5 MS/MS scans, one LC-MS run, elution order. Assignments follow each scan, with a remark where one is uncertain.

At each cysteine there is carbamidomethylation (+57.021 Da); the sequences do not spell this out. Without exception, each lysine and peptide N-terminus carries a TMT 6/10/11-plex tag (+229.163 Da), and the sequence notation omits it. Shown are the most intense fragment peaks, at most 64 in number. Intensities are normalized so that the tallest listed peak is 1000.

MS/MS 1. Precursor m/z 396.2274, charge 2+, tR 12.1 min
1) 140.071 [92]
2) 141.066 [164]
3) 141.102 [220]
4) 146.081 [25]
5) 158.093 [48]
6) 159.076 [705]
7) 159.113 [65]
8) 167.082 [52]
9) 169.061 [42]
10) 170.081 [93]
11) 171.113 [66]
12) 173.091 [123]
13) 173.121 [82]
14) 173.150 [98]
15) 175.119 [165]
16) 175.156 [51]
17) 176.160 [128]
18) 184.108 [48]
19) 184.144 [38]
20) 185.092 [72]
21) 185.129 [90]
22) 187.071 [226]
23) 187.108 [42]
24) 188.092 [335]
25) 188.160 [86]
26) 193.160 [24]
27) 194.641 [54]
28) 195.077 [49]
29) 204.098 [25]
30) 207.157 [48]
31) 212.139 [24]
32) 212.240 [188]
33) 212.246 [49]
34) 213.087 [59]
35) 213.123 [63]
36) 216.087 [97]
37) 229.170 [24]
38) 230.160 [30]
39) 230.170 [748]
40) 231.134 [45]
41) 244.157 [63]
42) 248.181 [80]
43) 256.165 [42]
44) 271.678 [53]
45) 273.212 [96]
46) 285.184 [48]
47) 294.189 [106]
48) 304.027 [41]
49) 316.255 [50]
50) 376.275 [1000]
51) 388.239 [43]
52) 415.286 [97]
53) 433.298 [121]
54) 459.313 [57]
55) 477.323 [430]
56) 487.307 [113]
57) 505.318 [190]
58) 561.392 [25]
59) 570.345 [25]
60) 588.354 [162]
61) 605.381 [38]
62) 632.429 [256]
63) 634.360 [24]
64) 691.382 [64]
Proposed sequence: no confident match
Precursor neutral mass: 790.440 Da

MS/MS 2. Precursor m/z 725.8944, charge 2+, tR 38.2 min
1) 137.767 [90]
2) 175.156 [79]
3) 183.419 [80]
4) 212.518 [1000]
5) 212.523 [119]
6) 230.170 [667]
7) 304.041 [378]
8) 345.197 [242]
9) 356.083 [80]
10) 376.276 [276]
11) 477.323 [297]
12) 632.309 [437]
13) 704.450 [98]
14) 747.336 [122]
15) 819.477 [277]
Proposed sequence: no peptide assigned
Precursor neutral mass: 1449.774 Da

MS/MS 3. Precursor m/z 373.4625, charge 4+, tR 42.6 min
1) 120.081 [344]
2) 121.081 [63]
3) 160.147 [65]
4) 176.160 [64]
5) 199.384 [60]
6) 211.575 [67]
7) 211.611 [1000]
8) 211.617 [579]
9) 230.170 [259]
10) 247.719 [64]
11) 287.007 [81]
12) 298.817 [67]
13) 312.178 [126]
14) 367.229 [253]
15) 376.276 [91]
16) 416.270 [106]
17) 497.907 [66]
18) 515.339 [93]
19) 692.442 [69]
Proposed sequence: no confident match
Precursor neutral mass: 1489.821 Da

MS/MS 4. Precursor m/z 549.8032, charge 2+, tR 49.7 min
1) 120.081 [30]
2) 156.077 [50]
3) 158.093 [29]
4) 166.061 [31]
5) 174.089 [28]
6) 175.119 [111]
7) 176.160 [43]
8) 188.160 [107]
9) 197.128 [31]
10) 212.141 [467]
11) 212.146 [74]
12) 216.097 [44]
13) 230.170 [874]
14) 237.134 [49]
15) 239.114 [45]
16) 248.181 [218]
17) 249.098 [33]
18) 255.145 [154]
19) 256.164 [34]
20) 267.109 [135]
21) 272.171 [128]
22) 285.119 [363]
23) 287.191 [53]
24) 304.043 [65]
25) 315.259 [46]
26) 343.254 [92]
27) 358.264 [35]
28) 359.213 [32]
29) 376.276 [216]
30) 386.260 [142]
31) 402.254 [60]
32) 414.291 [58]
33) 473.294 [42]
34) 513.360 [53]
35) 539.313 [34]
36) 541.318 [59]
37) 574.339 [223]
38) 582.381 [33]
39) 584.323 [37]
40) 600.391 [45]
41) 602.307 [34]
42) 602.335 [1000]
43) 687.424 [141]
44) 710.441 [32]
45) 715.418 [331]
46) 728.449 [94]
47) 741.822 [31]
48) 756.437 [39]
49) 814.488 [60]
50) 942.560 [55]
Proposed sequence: unknown
Precursor neutral mass: 1097.592 Da

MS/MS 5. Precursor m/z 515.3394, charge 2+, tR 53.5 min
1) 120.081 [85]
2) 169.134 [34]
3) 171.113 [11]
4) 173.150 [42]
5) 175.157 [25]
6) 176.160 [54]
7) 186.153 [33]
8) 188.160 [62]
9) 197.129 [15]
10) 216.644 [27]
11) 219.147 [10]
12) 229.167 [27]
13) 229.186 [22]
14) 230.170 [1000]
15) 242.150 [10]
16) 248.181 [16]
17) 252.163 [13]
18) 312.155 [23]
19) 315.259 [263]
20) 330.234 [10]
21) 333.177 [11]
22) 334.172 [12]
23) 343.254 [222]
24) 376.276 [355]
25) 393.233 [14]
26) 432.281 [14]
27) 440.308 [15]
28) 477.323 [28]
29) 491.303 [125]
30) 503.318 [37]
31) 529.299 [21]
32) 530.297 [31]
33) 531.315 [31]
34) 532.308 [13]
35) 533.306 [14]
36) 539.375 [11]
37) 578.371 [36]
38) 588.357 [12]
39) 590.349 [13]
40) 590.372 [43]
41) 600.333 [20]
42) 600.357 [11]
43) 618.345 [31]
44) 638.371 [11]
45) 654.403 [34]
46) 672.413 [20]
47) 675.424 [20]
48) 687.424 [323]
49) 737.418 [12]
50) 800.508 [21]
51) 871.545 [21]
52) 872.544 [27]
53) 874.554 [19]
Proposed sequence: none found
Precursor neutral mass: 1028.664 Da

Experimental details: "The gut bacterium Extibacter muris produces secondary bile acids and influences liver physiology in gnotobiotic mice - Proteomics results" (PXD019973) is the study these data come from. In terms of species, the sample is from Mus musculus. Mice were colonized from birth with the minimal microbiota Oligo-MM with or without Extibacter muris and fed a low-fat or high-fat diet for eight weeks. Liver proteomes were measured by TMT-labelled untargeted proteomics to assess the effect of E. muris colonization. Liver lysed in urea/CHAPS buffer, desalted, TMT-10-plex labelled; nano-UPLC (C18, 150 min gradient) on Q Exactive HF; search against mouse UniProt in ProteomeDiscoverer 2.2. Sample details: material: liver. Protease for the digest: trypsin. Instrument = Q Exactive HF.